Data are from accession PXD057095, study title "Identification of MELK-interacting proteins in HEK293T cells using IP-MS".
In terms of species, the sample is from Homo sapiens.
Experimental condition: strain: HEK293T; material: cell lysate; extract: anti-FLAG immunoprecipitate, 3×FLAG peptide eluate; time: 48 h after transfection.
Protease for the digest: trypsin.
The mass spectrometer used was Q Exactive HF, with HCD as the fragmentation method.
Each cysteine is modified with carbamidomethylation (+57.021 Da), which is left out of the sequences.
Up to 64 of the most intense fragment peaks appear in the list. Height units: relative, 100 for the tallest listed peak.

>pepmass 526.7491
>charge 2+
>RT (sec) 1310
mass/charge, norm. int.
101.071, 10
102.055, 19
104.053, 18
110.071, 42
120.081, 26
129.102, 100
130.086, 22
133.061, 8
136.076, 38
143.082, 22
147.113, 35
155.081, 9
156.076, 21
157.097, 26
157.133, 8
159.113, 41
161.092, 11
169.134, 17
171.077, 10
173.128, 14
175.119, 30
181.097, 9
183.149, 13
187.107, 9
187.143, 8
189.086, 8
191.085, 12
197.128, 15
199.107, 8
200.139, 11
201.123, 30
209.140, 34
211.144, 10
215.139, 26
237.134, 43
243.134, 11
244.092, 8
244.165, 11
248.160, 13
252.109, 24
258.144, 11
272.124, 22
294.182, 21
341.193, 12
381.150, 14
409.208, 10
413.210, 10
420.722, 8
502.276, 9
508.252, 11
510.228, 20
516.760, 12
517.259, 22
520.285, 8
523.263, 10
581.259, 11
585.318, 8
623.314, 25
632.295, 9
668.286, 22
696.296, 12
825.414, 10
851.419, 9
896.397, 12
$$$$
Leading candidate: GVDLSGN(+0.98)DFK
Probability correct: 0.98
Modified residues: deamidation on N7
Mass error: +1.4 ppm
Bond coverage: 7 of 9
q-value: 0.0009
Protein match: Protein flightless-1 homolog (FLII, Q13045)
Organism: Homo sapiens
Labelled peaks:
a2 129.102
y1 147.113
b2 157.097
Imm-F 120.081
b3 272.124
y1-NH3 130.086
y6 668.286
y2 294.182
y8 896.397
y5 581.259
LSG internal 258.144
y3 409.208